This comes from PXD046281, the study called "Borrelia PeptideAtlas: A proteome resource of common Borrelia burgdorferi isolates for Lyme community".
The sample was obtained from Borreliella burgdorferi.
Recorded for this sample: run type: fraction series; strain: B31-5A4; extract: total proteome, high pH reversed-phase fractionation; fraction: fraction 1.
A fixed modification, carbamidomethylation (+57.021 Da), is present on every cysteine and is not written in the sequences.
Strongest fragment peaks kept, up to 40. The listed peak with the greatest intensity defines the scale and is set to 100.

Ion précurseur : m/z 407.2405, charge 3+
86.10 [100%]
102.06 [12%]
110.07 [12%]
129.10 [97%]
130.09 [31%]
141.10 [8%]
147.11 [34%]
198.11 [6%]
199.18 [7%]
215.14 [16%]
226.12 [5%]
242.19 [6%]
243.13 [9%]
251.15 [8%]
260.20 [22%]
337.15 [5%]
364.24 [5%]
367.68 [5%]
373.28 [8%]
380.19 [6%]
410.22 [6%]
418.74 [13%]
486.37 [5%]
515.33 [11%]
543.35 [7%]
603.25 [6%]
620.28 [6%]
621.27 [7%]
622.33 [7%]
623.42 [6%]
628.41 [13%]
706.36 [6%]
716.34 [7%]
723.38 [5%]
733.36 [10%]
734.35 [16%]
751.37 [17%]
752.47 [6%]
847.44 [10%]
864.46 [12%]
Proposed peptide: [+42.0106]-NGM[+15.9949]FLLILIK (very strong, 99%)
Error: -4.0 ppm
Intensity explained: 61%
Cleavages seen: 5 of 9
Precursor neutral mass: 1218.700 Da
Order taken from the database: N1-L5
Annotated peaks: imm L/I at 86.10, y1-18 at 129.10, y1-17 at 130.09, y1 at 147.11, y2-18 at 242.19, y2 at 260.20, y3 at 373.28, y4 at 486.37, b5-18 at 603.25, b5 at 621.27, a6 at 706.36, b6-18 at 716.34, b6 at 734.35, b7 at 847.44